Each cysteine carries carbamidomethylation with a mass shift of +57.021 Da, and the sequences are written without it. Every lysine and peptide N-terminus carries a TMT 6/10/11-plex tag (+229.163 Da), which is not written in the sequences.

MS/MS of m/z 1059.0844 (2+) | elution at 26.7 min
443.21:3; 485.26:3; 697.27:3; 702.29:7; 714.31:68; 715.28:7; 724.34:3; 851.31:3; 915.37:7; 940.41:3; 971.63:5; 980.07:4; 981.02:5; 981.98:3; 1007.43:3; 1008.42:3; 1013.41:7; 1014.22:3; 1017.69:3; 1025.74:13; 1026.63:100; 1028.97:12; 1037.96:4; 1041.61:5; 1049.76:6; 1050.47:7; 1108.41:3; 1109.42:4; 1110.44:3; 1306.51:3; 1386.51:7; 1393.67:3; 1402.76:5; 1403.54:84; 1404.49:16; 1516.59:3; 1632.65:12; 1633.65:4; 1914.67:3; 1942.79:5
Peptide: VRPCVVYGGADIGQQIR (prob. 99%)
PTMs: only the fixed ones | Chemical formula: C89[13C]4H154N27[15N]O26S | Monoisotopic mass: 2116.1414 Da | Bonds covered: 7 of 16 | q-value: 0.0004 | Order not fixed by the main ion series: V1-R2, P3-V6, Y7-D11, G13-Q14
Labelled peaks:
ion	m/z
b(2)	485.26
y(6)-NH3	697.27
b(11)++	702.29
y(6)	714.31
y(6) isotope	715.28
b(4)-H2O	724.34
b(14)++	851.31
b(15)++	915.37
b(6)	940.41
b(11)-NH3	1386.51
b(11)	1403.54
b(11) isotope	1404.49
b(12)	1516.59
y(15)	1632.65
y(15) isotope	1633.65
b(16)	1942.79

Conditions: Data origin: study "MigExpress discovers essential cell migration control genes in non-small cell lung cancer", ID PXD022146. Sample from Homo sapiens. Recorded for this sample: material: cultured cells (cell lysate); medium: RPMI with 10% FBS. Proteins were digested with trypsin. Precursors were fragmented using CID; instrument: Orbitrap Fusion Lumos. Expect fragment mass errors of up to 0.5 m/z.